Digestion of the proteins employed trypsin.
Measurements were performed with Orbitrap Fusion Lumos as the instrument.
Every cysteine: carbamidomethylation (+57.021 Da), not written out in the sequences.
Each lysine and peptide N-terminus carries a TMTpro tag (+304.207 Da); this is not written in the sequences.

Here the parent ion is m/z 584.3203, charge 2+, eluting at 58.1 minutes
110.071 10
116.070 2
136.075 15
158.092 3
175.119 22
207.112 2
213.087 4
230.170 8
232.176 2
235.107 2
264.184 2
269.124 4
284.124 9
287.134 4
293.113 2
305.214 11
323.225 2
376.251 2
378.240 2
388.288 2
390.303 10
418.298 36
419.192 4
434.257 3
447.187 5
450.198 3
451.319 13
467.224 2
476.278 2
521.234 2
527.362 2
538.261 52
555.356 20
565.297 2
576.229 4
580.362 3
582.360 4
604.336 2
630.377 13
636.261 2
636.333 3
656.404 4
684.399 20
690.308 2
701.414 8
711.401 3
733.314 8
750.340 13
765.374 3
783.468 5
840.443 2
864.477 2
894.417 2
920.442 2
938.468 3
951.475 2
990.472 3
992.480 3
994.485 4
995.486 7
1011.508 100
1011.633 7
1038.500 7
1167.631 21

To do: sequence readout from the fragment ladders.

The precursor m/z of 584.3203 at charge 2+ translates to a neutral mass of 1166.626 Da.

y ladder as read from the C-terminus, with water plus a proton (19.018) as the base:
y1 175.119: +156.101 = R
y3 467.224: +292.105 = maybe E + Y; order not shown
y4 538.261: +71.037 = A
y6 750.340: +212.079 = maybe D + P; order not shown
Step from the final y ion to the whole peptide (MH+): 417.29 = L/I with the terminal +304.21

Reading the b ions from the N-terminus, with a proton (1.007) as the start:
b1 418.298: +417.291 = L/I with the terminal +304.21
b3 630.377: +212.079 = maybe D + P; order not shown
b4 701.414: +71.037 = A
b5 864.477: +163.063 = Y
Going from the last b ion to the whole peptide (MH+ minus water): 285.15 = maybe E + R, or V + W; order not shown

From b 864.477, y 175.119 and the neutral mass: 129.04 = E

Putting the steps together: L(212.079 Da)AYER. This is not a full sequence. Any L could be I.

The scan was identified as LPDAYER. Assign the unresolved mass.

PD weighs 212.080, for the gap of 212.079.
The whole peptide comes to 1166.626 Da, against 1166.626 measured.

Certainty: 98%
Fragment ions:
136.08	imm Y
158.09	y1-NH3
175.12	y1
284.12	PDA internal
287.13	y2-NH3
305.21	tag ion
390.30	a1
418.30	b1
447.19	PDAY internal
450.20	y3-NH3
467.22	y3
521.23	y4-NH3
538.26	y4
576.23	PDAYE internal
630.38	b3
636.26	y5-NH3
701.41	b4
733.31	y6-NH3
750.34	y6
864.48	b5
1167.63	precursor